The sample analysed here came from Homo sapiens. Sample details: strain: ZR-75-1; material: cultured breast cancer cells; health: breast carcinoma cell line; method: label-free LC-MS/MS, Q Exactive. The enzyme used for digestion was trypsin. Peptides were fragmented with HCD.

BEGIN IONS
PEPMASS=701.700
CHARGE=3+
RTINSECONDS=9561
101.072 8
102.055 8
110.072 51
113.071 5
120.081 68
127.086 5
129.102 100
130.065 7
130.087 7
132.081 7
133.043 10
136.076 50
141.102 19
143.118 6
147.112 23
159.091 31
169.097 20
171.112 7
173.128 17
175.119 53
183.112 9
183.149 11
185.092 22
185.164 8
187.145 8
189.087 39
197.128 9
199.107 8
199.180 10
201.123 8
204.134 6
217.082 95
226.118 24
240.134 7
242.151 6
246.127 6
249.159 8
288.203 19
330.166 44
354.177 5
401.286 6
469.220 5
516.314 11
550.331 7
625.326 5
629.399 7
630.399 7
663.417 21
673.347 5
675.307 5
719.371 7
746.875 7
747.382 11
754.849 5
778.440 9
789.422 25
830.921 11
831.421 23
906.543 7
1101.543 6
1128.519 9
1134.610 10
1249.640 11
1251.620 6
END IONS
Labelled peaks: y1 (175.119); y2 (288.203); y4 (550.331); y5 (663.417); y6 (778.440); y7 (906.543); y9 (1134.610); y10 (1249.640); y10^2 (625.326); y12^2 (746.875); y14^2 (830.921); b2 (217.082); b3 (330.166); a2 (189.087); int(PAG) (226.118); imm. E (102.055); imm. Y (136.076); imm. W (159.091); y12^2 13C (747.382)
Suggested sequence: SELLPAGWN(+0.98)NNKDLYVLR
Probability: 0.75
Alternative assignments: SELLPAGWNN(+0.98)NKDLYVLR (0.10); SELLPAGWNNN(+0.98)KDLYVLR (0.10)
Taxon: Homo sapiens
Measured neutral mass: 2102.078 Da